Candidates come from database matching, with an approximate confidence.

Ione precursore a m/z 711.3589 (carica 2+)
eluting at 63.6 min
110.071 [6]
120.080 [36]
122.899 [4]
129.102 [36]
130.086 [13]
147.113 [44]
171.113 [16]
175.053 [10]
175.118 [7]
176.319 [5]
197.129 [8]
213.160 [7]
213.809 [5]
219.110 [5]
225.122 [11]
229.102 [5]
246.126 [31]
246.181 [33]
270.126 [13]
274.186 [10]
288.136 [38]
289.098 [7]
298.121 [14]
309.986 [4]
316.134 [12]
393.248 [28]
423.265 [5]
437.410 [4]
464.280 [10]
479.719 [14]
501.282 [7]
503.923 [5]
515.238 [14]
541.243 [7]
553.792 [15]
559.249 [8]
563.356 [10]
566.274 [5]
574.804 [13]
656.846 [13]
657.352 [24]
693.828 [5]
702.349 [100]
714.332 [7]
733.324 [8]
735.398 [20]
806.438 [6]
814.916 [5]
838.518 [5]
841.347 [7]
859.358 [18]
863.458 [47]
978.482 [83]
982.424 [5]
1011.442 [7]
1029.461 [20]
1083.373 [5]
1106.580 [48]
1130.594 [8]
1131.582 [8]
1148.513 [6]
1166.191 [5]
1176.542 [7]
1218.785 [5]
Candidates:
  (ac)-C(cam)LKDGAGDVAFVK | 99%
Chemical formula: C62H100N16O20S | Theoretical neutral mass: 1420.7021 Da | Precursor mass error: +0.8 ppm | Matched intensity: 73% | Bonds covered: 10 of 12 | Neutral mass: 1420.703 Da
Interpreted peaks:
110.071 [6] "none"
120.080 [36] "F immonium"
122.899 [4] "none"
129.102 [36] "y1-H2O"
130.086 [13] "y1-NH3"
147.113 [44] "y1"
171.113 [16] "VA internal"
175.053 [10] "a1"
175.118 [7] "none"
176.319 [5] "none"
197.129 [8] "none"
213.160 [7] "none"
213.809 [5] "none"
219.110 [5] "AF internal"
225.122 [11] "none"
229.102 [5] "none"
246.126 [31] "none"
246.181 [33] "y2"
270.126 [13] "none"
274.186 [10] "none"
288.136 [38] "a2"
289.098 [7] "none"
298.121 [14] "b2-H2O"
309.986 [4] "none"
316.134 [12] "b2"
393.248 [28] "y3"
423.265 [5] "none"
437.410 [4] "none"
464.280 [10] "y4"
479.719 [14] "b9++"
501.282 [7] "none"
503.923 [5] "none"
515.238 [14] "b10++"
541.243 [7] "b4-H2O"
553.792 [15] "y11++"
559.249 [8] "b4"
563.356 [10] "y5"
566.274 [5] "none"
574.804 [13] "none"
656.846 [13] "none"
657.352 [24] "none"
693.828 [5] "none"
702.349 [100] "precursor-H2O++"
714.332 [7] "none"
733.324 [8] "none"
735.398 [20] "y7"
806.438 [6] "y8"
814.916 [5] "none"
838.518 [5] "none"
841.347 [7] "b8-H2O"
859.358 [18] "b8"
863.458 [47] "y9"
978.482 [83] "y10"
982.424 [5] "none"
1011.442 [7] "b10-H2O"
1029.461 [20] "b10"
1083.373 [5] "none"
1106.580 [48] "y11"
1130.594 [8] "none"
1131.582 [8] "none"
1148.513 [6] "none"
1166.191 [5] "none"
1176.542 [7] "b11"
1218.785 [5] "none"

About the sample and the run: Sample from Homo sapiens. Proteins were subjected to digestion with trypsin. The experiment used HCD for fragmentation.